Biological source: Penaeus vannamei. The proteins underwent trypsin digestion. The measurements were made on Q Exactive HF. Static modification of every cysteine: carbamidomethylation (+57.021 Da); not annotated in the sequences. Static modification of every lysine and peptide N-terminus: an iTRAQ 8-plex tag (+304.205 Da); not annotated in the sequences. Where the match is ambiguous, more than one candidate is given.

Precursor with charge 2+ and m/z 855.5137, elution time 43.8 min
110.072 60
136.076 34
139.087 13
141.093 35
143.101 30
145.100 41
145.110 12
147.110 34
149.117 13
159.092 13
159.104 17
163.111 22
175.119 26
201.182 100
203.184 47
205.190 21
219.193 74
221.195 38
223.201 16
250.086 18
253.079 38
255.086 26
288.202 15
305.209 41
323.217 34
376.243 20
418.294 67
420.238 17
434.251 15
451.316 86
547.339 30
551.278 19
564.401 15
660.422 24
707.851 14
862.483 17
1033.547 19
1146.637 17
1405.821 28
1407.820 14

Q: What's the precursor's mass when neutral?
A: Applying (m/z − 1.00728) × 2 yields 1709.013 Da.

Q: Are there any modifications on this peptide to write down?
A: No.

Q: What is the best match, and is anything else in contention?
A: LELSDGNLLK [0.99]

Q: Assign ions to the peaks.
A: {"y1": 451.316, "y2": 564.401, "b1": 418.294, "b2": 547.339, "b3": 660.422, "b5": 862.483, "b7": 1033.547, "b8": 1146.637}

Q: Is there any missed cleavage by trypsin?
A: Missed cleavages: none.

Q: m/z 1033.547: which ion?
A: m/z: 1033.547 | Ion: b7 | Description: the first 7 residues (LELSDGN), charge 1+

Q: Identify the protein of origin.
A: Uncharacterized protein (C7M84_002121, A0A423TRU5), residues 758 to 767.